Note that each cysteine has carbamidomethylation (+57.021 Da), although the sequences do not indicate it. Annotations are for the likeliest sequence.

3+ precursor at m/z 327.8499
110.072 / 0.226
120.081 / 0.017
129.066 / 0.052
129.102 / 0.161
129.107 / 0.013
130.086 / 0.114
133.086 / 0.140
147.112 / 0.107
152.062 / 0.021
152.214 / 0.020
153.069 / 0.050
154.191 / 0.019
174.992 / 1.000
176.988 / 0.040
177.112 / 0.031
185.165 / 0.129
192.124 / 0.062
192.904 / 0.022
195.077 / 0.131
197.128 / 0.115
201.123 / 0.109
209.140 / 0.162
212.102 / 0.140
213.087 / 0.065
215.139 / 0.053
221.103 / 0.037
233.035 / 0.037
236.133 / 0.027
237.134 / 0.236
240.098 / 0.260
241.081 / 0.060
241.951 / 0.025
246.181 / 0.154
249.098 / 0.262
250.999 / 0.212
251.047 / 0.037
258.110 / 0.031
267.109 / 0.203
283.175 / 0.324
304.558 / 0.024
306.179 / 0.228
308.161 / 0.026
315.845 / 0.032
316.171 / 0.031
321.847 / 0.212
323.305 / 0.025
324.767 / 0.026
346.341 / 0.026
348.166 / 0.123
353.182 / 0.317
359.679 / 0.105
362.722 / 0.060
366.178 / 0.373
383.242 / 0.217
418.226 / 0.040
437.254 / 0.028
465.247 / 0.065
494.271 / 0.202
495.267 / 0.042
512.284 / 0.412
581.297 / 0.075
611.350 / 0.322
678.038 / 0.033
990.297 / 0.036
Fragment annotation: 147.112 (y1 +K), 246.181 (y2 +V), 383.242 (y3 +H), 192.124 (y3^2), 512.284 (y4 +E), 611.350 (y5 +V), 306.179 (y5^2), 362.722 (y6^2 +I), 258.110 (b2 +QE), 418.226 (b7^2), 129.102 (y1-H2O), 130.086 (y1-NH3), 494.271 (y4-H2O), 240.098 (b2-H2O), 241.081 (b2-NH3), 353.182 (b3-H2O), 581.297 (b5-H2O), 359.679 (b6-H2O^2), 321.847 (precursor-H2O^3), 209.140 (HV-CO internal), 237.134 (HV internal), 249.098 (EH-H2O internal), 267.109 (EH internal), 348.166 (VEH-H2O internal), 366.178 (VEH internal), 465.247 (VEHV internal), 110.072 (immonium H)
Assignment: QEIVEHVK
Confidence: 99%
PTMs: none
Molecular formula: C43H72N12O14
Calculated monoisotopic mass: 980.5291 Da
Matched intensity: 60%
Bond coverage: 6 of 7
Protein match: Leucine-rich repeat-containing protein 27 (LRRC27, Q9C0I9)
Protein positions: 267-274
Organism: Homo sapiens
Measured neutral mass: 980.528 Da

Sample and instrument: The sample comes from Homo sapiens. The sample was digested using trypsin. Dissociation method: HCD.